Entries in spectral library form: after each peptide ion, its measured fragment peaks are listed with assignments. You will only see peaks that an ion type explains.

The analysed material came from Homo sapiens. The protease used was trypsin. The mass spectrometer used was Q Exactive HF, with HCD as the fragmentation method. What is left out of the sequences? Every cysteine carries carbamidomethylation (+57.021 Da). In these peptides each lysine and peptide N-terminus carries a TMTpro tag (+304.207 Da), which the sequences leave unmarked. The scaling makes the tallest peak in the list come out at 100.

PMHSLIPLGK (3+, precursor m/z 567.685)
110.0717 / 67 = imm. H
173.1285 / 2 = internal-SL-CO
183.1495 / 24 = internal-IP-CO
201.1238 / 2 = internal-SL
207.0877 / 4 = internal-HS-H2O
211.1444 / 8 = internal-IP
225.0982 / 4 = internal-HS
305.2146 / 11 = tag ion
335.6871 / 48 = b(3)++
359.7429 / 10 = y(4)++
370.1978 / 100 = b(4)-H2O++
379.2031 / 94 = b(4)++
426.7400 / 25 = b(5)-H2O++
435.7453 / 10 = b(5)++
451.3203 / 14 = y(1)
505.3131 / 8 = a(2)
507.3415 / 2 = y(7)-H2O++
508.3420 / 61 = y(2)
533.3080 / 56 = b(2)
603.4162 / 5 = y(3)-H2O
621.4264 / 24 = y(3)
642.3729 / 5 = a(3)
670.3674 / 8 = b(3)
700.4664 / 2 = y(4)-H2O
718.4793 / 71 = y(4)
729.4052 / 2 = a(4)
739.3895 / 5 = b(4)-H2O
757.3997 / 12 = b(4)
831.5643 / 3 = y(5)
842.4882 / 3 = a(5)
852.4737 / 4 = b(5)-H2O
870.4847 / 9 = b(5)
955.5731 / 2 = a(6)
983.5699 / 4 = b(6)
How sure: near certain

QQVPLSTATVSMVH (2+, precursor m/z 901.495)
104.0534 / 3 = imm. M
110.0717 / 30 = imm. H
156.0770 / 100 = y(1)
183.1496 / 2 = internal-PL-CO
211.1444 / 4 = internal-PL
219.0803 / 2 = internal-SM
237.1353 / 4 = y(2)-H2O
255.1454 / 19 = y(2)
280.1658 / 3 = internal-PLS-H2O
298.1765 / 4 = internal-PLS
305.2146 / 5 = tag ion
386.1860 / 5 = y(3)
405.2784 / 4 = a(1)
433.2734 / 16 = b(1)
473.2187 / 12 = y(4)
533.3389 / 4 = a(2)
561.3326 / 33 = b(2)
571.3074 / 3 = internal-PLSTAT
572.2820 / 3 = y(5)
632.4064 / 12 = a(3)
642.3867 / 2 = b(3)-H2O
660.4011 / 92 = b(3)
870.5375 / 16 = b(5)
957.5715 / 9 = b(6)
1040.6102 / 3 = b(7)-H2O
1058.6212 / 5 = b(7)
1129.6539 / 7 = b(8)
1142.5908 / 6 = y(11)
1212.6915 / 5 = b(9)-H2O
1230.7069 / 4 = b(9)
1311.7588 / 2 = b(10)-H2O
1398.7980 / 3 = b(11)-H2O
1416.8054 / 3 = b(11)
1646.9156 / 3 = b(13)
How sure: near certain

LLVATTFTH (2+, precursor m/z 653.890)
110.0718 / 43 = imm. H
120.0812 / 22 = imm. F
138.0665 / 1 = y(1)-H2O
156.0771 / 100 = y(1)
221.1288 / 3 = internal-TF-CO
239.1141 / 17 = y(2)-H2O
249.1237 / 4 = internal-TF
257.1248 / 29 = y(2)
305.2146 / 4 = tag ion
386.1841 / 2 = y(3)-H2O
390.3041 / 5 = a(1)
404.1935 / 5 = y(3)
418.2991 / 23 = b(1)
503.3895 / 2 = a(2)
505.2417 / 3 = y(4)
531.3836 / 30 = b(2)
602.4571 / 3 = a(3)
606.2919 / 3 = y(5)
630.4524 / 34 = b(3)
677.3243 / 3 = y(6)
701.4897 / 23 = b(4)
774.5433 / 2 = a(5)
784.5258 / 8 = b(5)-H2O
802.5375 / 10 = b(5)
875.5948 / 2 = a(6)
885.5750 / 14 = b(6)-H2O
903.5886 / 5 = b(6)
1022.6623 / 2 = a(7)
1032.6438 / 4 = b(7)-H2O
1050.6576 / 1 = b(7)
1133.6912 / 2 = b(8)-H2O
How sure: near certain

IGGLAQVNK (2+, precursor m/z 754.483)
305.2143 / 88 = tag ion
390.3031 / 26 = a(1)
418.2983 / 45 = b(1)
451.3199 / 100 = y(1)
475.3211 / 20 = b(2)
532.3434 / 13 = b(3)
565.3632 / 40 = y(2)
645.4252 / 18 = b(4)
664.4321 / 22 = y(3)
716.4663 / 23 = b(5)
745.4697 / 11 = parent-H2O++
792.4889 / 10 = y(4)
844.5230 / 29 = b(6)
943.5892 / 17 = b(7)
1090.6517 / 19 = y(8)
How sure: very likely